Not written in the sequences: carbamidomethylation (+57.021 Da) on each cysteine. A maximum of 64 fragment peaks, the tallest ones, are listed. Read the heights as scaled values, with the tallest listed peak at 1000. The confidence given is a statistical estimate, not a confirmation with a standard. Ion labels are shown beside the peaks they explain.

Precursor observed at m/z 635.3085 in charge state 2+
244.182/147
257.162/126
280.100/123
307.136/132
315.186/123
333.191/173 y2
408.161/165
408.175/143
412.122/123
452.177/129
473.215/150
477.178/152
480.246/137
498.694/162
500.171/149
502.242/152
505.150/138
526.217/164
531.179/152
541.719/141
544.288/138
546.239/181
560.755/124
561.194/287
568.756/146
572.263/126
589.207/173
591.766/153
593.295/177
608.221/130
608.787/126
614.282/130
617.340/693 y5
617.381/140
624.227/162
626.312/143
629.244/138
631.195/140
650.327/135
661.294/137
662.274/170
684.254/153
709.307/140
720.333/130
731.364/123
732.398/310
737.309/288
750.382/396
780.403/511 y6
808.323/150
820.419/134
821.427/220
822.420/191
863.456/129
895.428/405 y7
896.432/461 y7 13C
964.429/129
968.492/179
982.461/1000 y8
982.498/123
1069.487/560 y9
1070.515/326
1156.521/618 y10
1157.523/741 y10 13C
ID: LSSSDYGNLWK, 0.99
Precursor error: -1.0 ppm | Matched intensity: 37% | Backbone bonds with an ion: 7 of 10 | Measured neutral mass: 1268.602 Da | Order not shown by the fragments: G7-L9, W10-K11

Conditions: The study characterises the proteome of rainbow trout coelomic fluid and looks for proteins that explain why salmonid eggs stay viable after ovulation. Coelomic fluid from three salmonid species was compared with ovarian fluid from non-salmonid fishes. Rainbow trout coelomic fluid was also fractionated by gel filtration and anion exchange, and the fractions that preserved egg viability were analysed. Proteins were proteolysed with trypsin. Spectra from timsTOF Pro.